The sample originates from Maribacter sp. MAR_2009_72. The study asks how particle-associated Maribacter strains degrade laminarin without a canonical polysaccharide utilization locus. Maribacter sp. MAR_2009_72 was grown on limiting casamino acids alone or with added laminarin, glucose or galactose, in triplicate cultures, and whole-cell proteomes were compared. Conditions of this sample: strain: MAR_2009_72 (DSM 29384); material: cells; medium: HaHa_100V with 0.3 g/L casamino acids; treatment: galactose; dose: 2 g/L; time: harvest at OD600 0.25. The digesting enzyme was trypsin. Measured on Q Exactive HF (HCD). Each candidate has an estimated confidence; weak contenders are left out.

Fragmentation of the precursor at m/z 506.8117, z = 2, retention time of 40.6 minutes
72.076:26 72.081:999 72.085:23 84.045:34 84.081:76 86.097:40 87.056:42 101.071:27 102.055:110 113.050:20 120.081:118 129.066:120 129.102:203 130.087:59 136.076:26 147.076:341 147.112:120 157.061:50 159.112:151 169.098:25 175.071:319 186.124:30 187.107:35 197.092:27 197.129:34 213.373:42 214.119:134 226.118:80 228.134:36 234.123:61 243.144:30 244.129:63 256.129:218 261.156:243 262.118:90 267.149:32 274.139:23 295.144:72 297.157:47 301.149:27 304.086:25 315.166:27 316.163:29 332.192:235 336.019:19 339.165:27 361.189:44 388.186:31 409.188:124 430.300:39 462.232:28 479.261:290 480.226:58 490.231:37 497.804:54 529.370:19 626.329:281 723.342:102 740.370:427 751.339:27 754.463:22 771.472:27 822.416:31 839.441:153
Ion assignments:
147.112	y1 +K
430.300	y4 +LGI
529.370	y5 +V
771.472	y7 +NQ
129.102	y1-H2O
130.087	y1-NH3
339.165	b3-NH3
101.071	a1
497.804	prec-H2O^2
72.081	Imm-V
84.045	Imm-Q-NH3
84.081	Imm-K-NH3
86.097	Imm-L/I
87.056	Imm-N
Peptide candidates: {"QLNQVLGIK": "95%"}
PTMs: none
Monoisotopic mass: 1011.6077 Da
Share of listed intensity explained: 28%
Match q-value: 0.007
Order not fixed by the main ion series: Q1-L2, N3-Q4, L6-I8
Likely also present: SSVNFFANK [z=2] - b2 175.071, y2 261.156, b3 274.139, y3 332.192, y4 479.261, y5 626.329, y6 740.370, y7 839.441